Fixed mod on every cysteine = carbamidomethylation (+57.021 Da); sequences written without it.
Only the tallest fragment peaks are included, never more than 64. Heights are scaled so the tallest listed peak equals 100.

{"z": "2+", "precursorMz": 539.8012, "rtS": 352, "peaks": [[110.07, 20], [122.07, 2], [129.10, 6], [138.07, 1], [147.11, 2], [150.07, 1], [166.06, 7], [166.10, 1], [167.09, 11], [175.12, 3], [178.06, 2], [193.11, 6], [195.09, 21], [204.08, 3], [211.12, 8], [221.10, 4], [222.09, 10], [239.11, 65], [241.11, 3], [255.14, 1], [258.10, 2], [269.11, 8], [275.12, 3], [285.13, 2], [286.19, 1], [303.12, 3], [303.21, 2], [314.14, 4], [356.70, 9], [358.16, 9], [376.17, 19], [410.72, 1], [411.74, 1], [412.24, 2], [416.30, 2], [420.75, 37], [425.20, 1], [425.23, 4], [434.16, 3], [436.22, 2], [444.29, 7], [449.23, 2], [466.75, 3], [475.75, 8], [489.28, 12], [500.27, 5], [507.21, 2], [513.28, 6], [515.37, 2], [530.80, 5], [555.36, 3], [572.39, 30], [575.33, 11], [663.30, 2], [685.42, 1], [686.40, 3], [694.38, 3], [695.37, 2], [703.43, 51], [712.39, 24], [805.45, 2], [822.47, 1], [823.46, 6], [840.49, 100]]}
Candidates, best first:
  THHMGVIRK [0.99]
Modified residues: none; Mass error: +1.2 ppm; Explained intensity: 70%; Cleavages seen: 8 of 8; Protein's organism: Homo sapiens
Fragment annotation: imm(H) (110.07) | y1-H2O (129.10) | y1 (147.11) | a2 (211.12) | b2-H2O (221.10) | b2 (239.11) | int. HM-CO (241.11) | int. HM (269.11) | int. HH (275.12) | y2-NH3 (286.19) | y2 (303.21) | b3-H2O (358.16) | b3 (376.17) | y7-NH3(2+) (412.24) | y3 (416.30) | y7(2+) (420.75) | int. HMGV (425.20) | b8(2+) (466.75) | y8(2+) (489.28) | b4 (507.21) | y4 (515.37) | p-H2O(2+) (530.80) | y5-NH3 (555.36) | y5 (572.39) | b6 (663.30) | y6-NH3 (686.40) | y6 (703.43) | y7-NH3 (823.46) | y7 (840.49)

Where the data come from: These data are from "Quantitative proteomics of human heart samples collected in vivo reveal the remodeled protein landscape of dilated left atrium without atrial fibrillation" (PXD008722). The sample is from Homo sapiens. Recorded for this sample: material: right atrium biopsy; clinical group: mitral valve regurgitation; fraction: 10. The sample was digested using trypsin. The spectra come from Q Exactive, and fragmentation was by HCD.